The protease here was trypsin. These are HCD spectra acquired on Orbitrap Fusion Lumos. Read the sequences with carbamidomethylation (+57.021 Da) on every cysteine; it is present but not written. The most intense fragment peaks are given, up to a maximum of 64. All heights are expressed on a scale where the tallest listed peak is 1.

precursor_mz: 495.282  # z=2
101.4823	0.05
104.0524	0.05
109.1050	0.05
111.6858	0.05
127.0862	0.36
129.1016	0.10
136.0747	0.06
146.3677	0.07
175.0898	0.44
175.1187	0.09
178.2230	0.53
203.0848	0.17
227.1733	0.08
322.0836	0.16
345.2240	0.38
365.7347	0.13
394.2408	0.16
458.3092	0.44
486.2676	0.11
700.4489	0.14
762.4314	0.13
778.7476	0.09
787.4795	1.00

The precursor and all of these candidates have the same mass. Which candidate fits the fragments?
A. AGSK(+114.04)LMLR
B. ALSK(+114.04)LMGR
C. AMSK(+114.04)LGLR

Choice C, AMSK(+114.04)LGLR. Matched b and y ion counts: 1 for A, 1 for B and 7 for C.

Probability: 0.99
What each peak is: 175.1187 (y1), 345.2240 (y3), 458.3092 (y4), 700.4489 (y5), 787.4795 (y6), 394.2408 (y6^2), 203.0848 (b2), 175.0898 (a2), 104.0524 (immonium M)